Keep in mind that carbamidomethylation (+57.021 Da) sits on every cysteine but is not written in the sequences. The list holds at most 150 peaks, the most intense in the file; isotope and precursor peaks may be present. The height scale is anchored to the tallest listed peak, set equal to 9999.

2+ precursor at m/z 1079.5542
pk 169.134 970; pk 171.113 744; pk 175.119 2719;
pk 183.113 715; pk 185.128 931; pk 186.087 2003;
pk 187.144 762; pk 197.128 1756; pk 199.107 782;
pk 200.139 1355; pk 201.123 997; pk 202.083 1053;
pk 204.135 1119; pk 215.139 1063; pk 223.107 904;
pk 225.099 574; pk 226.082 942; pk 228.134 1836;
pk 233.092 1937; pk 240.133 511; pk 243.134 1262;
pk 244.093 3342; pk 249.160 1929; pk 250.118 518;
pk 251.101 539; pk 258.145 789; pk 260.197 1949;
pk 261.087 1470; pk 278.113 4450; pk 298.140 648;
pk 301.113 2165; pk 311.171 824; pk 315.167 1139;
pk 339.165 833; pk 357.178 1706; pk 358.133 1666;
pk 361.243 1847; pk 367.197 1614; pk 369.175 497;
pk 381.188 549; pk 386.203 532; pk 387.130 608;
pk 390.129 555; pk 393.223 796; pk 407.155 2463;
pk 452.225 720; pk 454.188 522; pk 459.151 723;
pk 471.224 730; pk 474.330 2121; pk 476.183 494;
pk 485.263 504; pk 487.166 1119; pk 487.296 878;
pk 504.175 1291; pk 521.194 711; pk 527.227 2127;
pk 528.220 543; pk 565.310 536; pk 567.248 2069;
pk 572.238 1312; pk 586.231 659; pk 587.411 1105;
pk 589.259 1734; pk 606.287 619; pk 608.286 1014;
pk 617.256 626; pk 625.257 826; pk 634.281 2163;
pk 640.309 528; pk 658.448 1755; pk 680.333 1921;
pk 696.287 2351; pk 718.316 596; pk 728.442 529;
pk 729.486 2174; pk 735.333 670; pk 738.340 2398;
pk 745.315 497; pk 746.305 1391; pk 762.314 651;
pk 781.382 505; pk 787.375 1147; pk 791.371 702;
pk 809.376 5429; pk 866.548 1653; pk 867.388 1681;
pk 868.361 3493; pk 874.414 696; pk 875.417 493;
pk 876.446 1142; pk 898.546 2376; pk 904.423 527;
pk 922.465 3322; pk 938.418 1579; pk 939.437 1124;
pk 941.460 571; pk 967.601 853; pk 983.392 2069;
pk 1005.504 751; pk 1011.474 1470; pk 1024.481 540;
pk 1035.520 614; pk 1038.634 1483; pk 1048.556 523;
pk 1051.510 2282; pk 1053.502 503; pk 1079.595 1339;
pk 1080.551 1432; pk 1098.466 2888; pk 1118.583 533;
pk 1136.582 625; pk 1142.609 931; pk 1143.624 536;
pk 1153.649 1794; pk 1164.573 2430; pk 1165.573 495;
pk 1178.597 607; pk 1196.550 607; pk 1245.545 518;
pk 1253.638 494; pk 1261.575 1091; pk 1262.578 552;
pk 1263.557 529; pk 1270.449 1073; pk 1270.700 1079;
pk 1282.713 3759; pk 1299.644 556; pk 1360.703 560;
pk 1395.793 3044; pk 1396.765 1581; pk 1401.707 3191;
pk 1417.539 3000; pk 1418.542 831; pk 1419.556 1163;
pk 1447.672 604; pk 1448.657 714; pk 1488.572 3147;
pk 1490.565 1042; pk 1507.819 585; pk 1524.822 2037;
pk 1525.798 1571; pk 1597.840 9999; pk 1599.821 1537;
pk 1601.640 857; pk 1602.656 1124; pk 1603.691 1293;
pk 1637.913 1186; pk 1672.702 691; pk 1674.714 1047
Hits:
- YNENLELEDATHAAILTLK (99%)
Modified residues: none; Molecular formula: C95H152N24O33; Monoisotopic mass: 2157.0954 Da; Precursor mass error: -0.7 ppm; Cleavages seen: 16 of 18; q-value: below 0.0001; Observed mass: 2157.094 Da
Peaks accounted for: 278.113 is b2, 1282.713 is y12, 1395.793 is y13, 407.155 is b3, 729.486 is y7, 634.281 is b5, 474.330 is y4, 1524.822 is y14, 260.197 is y2, 361.243 is y3, 1153.649 is y11, 658.448 is y6, 357.178 is ENL internal, 358.133 is NEN internal, 866.548 is y8, 1038.634 is y10, 261.087 is b2-NH3, 746.305 is b6-NH3, 504.175 is b4-NH3, 1637.913 is y15, 587.411 is y5, 967.601 is y9, 339.165 is ENL-H2O internal, 393.223 is HAAI internal, 521.194 is b4, 617.256 is b5-NH3, 606.287 is a5, 1507.819 is y14-NH3, 941.460 is b17-NH3^2+, 390.129 is b3-NH3, 381.188 is ATHA internal, 250.118 is a2, 485.263 is LELE internal, 745.315 is b6-H2O
Likely also present: LYGNDFSVYSHSFLCYGK, 2+, precursor 1078.99. Ions: 204.135 is y2, 367.197 is y3, 527.227 is y4, 640.309 is y5, 787.375 is y6, 874.414 is y7, 1011.474 is y8, 1447.672 is y12

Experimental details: The origin of the sample is Schistosoma mansoni. Sample conditions: material: male posterior third (back end); time: adult, 45 days after mouse infection; sex: male. Digestion enzyme: trypsin.